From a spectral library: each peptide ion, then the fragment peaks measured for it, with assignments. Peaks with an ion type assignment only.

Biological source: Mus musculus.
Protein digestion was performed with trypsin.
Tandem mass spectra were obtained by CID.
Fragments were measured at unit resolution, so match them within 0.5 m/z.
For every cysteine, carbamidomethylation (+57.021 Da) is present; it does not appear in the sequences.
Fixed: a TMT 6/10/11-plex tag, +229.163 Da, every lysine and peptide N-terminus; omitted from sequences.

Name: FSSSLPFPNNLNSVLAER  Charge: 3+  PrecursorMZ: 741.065
1) 375.19=44 "y(3)"
2) 425.02=113 "b(6)^2"
3) 488.26=61 "y(4)"
4) 489.32=24 "y(4)+i"
5) 614.03=999 "y(11)^2"
6) 638.19=23 "b(4)"
7) 674.27=26 "y(6)"
8) 717.59=185 "b(11)^2"
9) 735.71=68 "y(13)^2"
10) 751.28=247 "b(5)"
11) 752.30=95 "b(5)+i"
12) 774.53=25 "b(12)^2"
13) 788.20=69 "y(7)"
14) 858.84=86 "b(14)-H2O^2 or b(14)-NH3^2"
15) 924.24=97 "b(15)^2"
16) 995.36=248 "b(7)"
17) 996.43=179 "b(7)+i"
18) 1024.18=37 "b(17)^2"
19) 1226.41=65 "y(11)"
How sure: 99%

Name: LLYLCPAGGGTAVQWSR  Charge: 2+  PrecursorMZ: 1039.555
1) 343.16=134 "b(1)"
2) 456.14=219 "b(2)"
3) 576.03=31 "y(4)"
4) 591.27=42 "a(3)"
5) 619.19=434 "b(3)"
6) 620.14=44 "b(3)+i"
7) 673.82=29 "y(13)^2"
8) 704.30=39 "a(4)"
9) 732.22=351 "b(4)"
10) 733.23=41 "b(4)+i"
11) 746.19=32 "y(6)"
12) 892.20=557 "b(5)"
13) 893.28=119 "b(5)+i"
14) 1018.46=166 "y(10)"
15) 1030.22=189 "p-H2O^2"
16) 1060.32=67 "b(7)"
17) 1061.23=36 "b(7)+i"
18) 1089.28=35 "y(11)"
19) 1186.55=999 "y(12)"
20) 1328.36=32 "y(13)-H2O"
21) 1329.23=28 "y(13)-H2O+i"
22) 1332.48=48 "b(11)"
23) 1346.37=451 "y(13)"
24) 1347.44=134 "y(13)+i"
25) 1442.42=57 "y(14)-NH3"
26) 1459.42=308 "y(14)"
27) 1460.37=78 "y(14)+i"
28) 1502.59=128 "b(13)"
29) 1622.39=266 "y(15)"
30) 1623.45=67 "y(15)+i"
31) 1630.55=127 "b(14)"
32) 1735.57=163 "y(16)"
33) 1736.52=61 "y(16)+i"
How sure: 99%

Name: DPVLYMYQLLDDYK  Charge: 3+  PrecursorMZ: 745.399
1) 376.22=478 "y(1)"
2) 377.14=76 "y(1)+i"
3) 539.19=144 "y(2)"
4) 540.26=67 "y(2)+i"
5) 541.22=43 "b(3)"
6) 556.29=124 "b(7)^2"
7) 620.48=141 "b(8)^2"
8) 654.23=192 "y(3) or b(4)"
9) 676.69=459 "b(9)^2"
10) 700.29=172 "y(9)-H2O^2"
11) 709.30=184 "y(9)^2"
12) 724.44=52 "b(10)-H2O^2"
13) 733.70=999 "b(10)^2"
14) 769.16=305 "y(4)"
15) 770.23=117 "y(4)+i"
16) 817.24=97 "b(5)"
17) 848.70=223 "b(12)^2"
18) 864.26=43 "y(5)-H2O"
19) 882.29=126 "y(5)"
20) 883.39=51 "y(5)+i"
21) 930.18=858 "b(13)^2"
22) 948.37=87 "b(6)"
23) 949.39=28 "b(6)+i"
24) 1111.34=22 "b(7)"
25) 1239.54=47 "b(8)"
26) 1240.50=21 "b(8)+i"
How sure: 99%